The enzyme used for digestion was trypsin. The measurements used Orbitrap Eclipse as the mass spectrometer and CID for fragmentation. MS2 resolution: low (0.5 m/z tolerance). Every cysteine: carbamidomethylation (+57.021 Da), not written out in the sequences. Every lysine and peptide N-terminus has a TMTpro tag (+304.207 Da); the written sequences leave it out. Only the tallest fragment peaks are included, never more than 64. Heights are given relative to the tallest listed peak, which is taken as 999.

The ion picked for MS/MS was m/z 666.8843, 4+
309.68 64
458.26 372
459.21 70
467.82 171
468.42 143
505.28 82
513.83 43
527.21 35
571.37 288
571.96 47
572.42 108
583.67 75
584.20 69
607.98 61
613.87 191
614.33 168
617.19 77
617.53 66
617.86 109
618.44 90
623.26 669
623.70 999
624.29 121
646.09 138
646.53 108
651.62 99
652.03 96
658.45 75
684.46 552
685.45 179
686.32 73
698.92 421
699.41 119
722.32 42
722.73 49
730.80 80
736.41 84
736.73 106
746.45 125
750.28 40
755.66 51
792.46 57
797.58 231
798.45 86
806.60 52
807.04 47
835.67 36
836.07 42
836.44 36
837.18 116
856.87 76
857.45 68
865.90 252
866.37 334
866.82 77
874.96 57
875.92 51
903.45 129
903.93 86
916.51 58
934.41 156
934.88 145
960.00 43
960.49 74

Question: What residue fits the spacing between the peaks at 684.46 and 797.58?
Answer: Measured gap 113.12 versus residue mass 113.08: a match to leucine or isoleucine (L/I).

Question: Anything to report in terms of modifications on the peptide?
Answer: No, none.

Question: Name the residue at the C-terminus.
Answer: It is arginine (R).

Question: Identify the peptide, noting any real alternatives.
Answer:
#1 EALQLGHNYIGTEHILLGLIR - very strong

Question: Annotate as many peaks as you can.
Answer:
- y(4)+, 458.26
- y(4)+ M+1, 459.21
- y(8)++, 467.82
- b(2)+, 505.28
- y(5)+, 571.37
- b(3)+, 618.44
- b(14)+++, 623.70
- y(6)+, 684.46
- y(6)+ M+1, 685.45
- b(16)+++, 698.92
- b(10)++, 722.32
- b(17)+++, 736.73
- b(4)+, 746.45
- y(7)+, 797.58
- y(7)+ M+1, 798.45
- y(14)++, 806.60
- b(13)++, 866.37
- y(15)++, 874.96
- y(16)++, 903.45
- b(6)+, 916.51
- b(14)++, 934.41
- y(17)++, 960.00

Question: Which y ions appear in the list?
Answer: y4, y5, y6, y7, y8, y14, y15, y16 and y17.

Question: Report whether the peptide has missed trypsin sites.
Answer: It has none.

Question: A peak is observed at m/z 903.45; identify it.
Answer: Identity of m/z 903.45: y(16)++ - the last 16 residues (GHNYIGTEHILLGLIR), charge 2+.